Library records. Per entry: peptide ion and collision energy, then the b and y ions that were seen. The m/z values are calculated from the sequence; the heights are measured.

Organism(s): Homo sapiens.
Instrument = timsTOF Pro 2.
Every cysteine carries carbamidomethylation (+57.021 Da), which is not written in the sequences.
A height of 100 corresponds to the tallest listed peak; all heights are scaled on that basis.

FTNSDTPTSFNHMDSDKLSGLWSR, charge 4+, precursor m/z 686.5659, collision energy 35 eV
mz 249.12 i 45.80 assignment b2,
mz 262.15 i 25.24 assignment y2,
mz 363.17 i 32.25 assignment b3,
mz 448.23 i 21.96 assignment y3,
mz 450.20 i 29.91 assignment b4,
mz 473.78 i 43.46 assignment y8^2+,
mz 561.31 i 28.98 assignment y4,
mz 565.23 i 61.67 assignment b5,
mz 574.81 i 46.73 assignment y10^2+,
mz 618.34 i 39.26 assignment y5,
mz 632.32 i 54.20 assignment y11^2+,
mz 666.27 i 33.64 assignment b6,
mz 697.84 i 43.46 assignment y12^2+,
mz 705.37 i 100.00 assignment y6,
mz 763.33 i 38.79 assignment b7,
mz 766.37 i 37.38 assignment y13^2+,
mz 798.33 i 4.21 assignment b14^2+,
mz 818.45 i 85.99 assignment y7,
mz 823.39 i 38.31 assignment y14^2+,
mz 864.37 i 34.11 assignment b8,
mz 896.93 i 21.03 assignment y15^2+,
mz 940.44 i 48.61 assignment y16^2+,
mz 946.55 i 28.98 assignment y8,
mz 951.41 i 27.10 assignment b9,
mz 963.40 i 34.11 assignment b17^2+,
mz 990.97 i 41.58 assignment y17^2+,
mz 1039.49 i 67.29 assignment y18^2+,
mz 1090.02 i 34.57 assignment y19^2+,
mz 1147.53 i 34.57 assignment y20^2+,
mz 1148.51 i 27.56 assignment b21^2+,
mz 1191.04 i 51.42 assignment y21^2+,
mz 1263.63 i 14.49 assignment y11,
mz 1394.67 i 4.21 assignment y12,
mz 1682.68 i 4.21 assignment b15

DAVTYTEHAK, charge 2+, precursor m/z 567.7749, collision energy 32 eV
mz 218.15 i 11.69 assignment y2,
mz 286.14 i 21.03 assignment b3,
mz 355.21 i 22.78 assignment y3,
mz 387.19 i 5.58 assignment b4,
mz 484.25 i 2.09 assignment y4,
mz 550.25 i 8.20 assignment b5,
mz 585.30 i 27.15 assignment y5,
mz 651.30 i 9.51 assignment b6,
mz 748.36 i 42.50 assignment y6,
mz 780.34 i 4.97 assignment b7,
mz 849.41 i 100.00 assignment y7,
mz 917.40 i 8.03 assignment b8,
mz 948.48 i 10.56 assignment y8,
mz 1019.52 i 2.18 assignment y9

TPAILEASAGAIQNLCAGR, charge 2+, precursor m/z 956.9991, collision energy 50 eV
mz 199.11 i 25.39 assignment b2,
mz 232.14 i 37.96 assignment y2,
mz 270.14 i 45.46 assignment b3,
mz 303.18 i 17.38 assignment y3,
mz 383.23 i 100.00 assignment b4,
mz 463.21 i 23.27 assignment y4,
mz 496.31 i 67.09 assignment b5,
mz 576.29 i 18.98 assignment y5,
mz 625.36 i 46.26 assignment b6,
mz 690.34 i 13.37 assignment y6,
mz 696.39 i 33.96 assignment b7,
mz 783.42 i 18.44 assignment b8,
mz 818.39 i 44.92 assignment y7,
mz 854.46 i 16.85 assignment b9,
mz 911.48 i 13.10 assignment b10,
mz 931.48 i 46.53 assignment y8,
mz 982.52 i 16.31 assignment b11,
mz 1002.51 i 17.11 assignment y9,
mz 1059.54 i 35.57 assignment y10,
mz 1095.60 i 2.67 assignment b12,
mz 1130.57 i 61.77 assignment y11,
mz 1217.61 i 63.92 assignment y12,
mz 1223.66 i 17.38 assignment b13,
mz 1288.64 i 40.65 assignment y13,
mz 1337.71 i 2.41 assignment b14,
mz 1417.69 i 20.06 assignment y14,
mz 1450.79 i 13.64 assignment b15,
mz 1530.77 i 19.52 assignment y15,
mz 1610.82 i 15.25 assignment b16,
mz 1643.85 i 5.08 assignment y16

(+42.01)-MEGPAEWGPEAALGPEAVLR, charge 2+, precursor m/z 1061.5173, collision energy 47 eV
mz 288.20 i 94.29 assignment y2,
mz 303.10 i 46.19 assignment b2,
mz 360.12 i 51.90 assignment b3,
mz 387.27 i 19.62 assignment y3,
mz 457.18 i 59.47 assignment b4,
mz 528.21 i 48.10 assignment b5,
mz 587.35 i 19.62 assignment y5,
mz 657.25 i 60.74 assignment b6,
mz 684.40 i 39.87 assignment y6,
mz 741.43 i 56.35 assignment y7,
mz 843.33 i 43.04 assignment b7,
mz 854.51 i 58.25 assignment y8,
mz 900.36 i 62.65 assignment b8,
mz 925.55 i 100.00 assignment y9,
mz 1126.45 i 62.01 assignment b10,
mz 1222.68 i 25.32 assignment y12,
mz 1279.70 i 32.91 assignment y13,
mz 1465.78 i 27.86 assignment y14

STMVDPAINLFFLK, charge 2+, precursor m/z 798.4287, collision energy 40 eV
mz 260.20 i 43.75 assignment y2,
mz 320.13 i 72.66 assignment b3,
mz 419.20 i 56.25 assignment b4,
mz 534.22 i 83.59 assignment b5,
mz 554.33 i 85.16 assignment y4,
mz 631.28 i 72.66 assignment b6,
mz 702.31 i 59.38 assignment b7,
mz 781.46 i 20.31 assignment y6,
mz 815.40 i 60.16 assignment b8,
mz 894.54 i 53.91 assignment y7,
mz 965.58 i 49.22 assignment y8,
mz 1042.52 i 55.47 assignment b10,
mz 1062.63 i 37.50 assignment y9,
mz 1177.66 i 100.00 assignment y10,
mz 1276.73 i 28.91 assignment y11

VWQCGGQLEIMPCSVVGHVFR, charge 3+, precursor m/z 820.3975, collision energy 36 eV
mz 286.15 i 86.77 assignment b2,
mz 322.19 i 37.87 assignment y2,
mz 414.21 i 31.25 assignment b3,
mz 421.26 i 37.87 assignment y3,
mz 558.31 i 31.98 assignment y4,
mz 574.24 i 23.54 assignment b4,
mz 579.30 i 100.00 assignment y10^2+,
mz 615.34 i 30.88 assignment y5,
mz 631.27 i 27.20 assignment b5,
mz 644.82 i 77.59 assignment y11^2+,
mz 688.29 i 36.04 assignment b6,
mz 701.36 i 30.88 assignment y12^2+,
mz 714.40 i 31.25 assignment y6,
mz 765.88 i 6.62 assignment y13^2+,
mz 813.47 i 19.12 assignment y7,
mz 816.35 i 28.32 assignment b7,
mz 822.42 i 71.68 assignment y14^2+,
mz 886.45 i 19.12 assignment y15^2+,
mz 900.51 i 45.21 assignment y8,
mz 914.96 i 41.92 assignment y16^2+,
mz 929.43 i 18.38 assignment b8,
mz 943.47 i 63.23 assignment y17^2+,
mz 1023.49 i 49.63 assignment y18^2+,
mz 1058.47 i 36.40 assignment b9,
mz 1060.54 i 34.57 assignment y9,
mz 1087.52 i 31.98 assignment y19^2+,
mz 1157.59 i 38.60 assignment y10,
mz 1171.56 i 26.10 assignment b10,
mz 1288.63 i 23.16 assignment y11,
mz 1302.60 i 14.71 assignment b11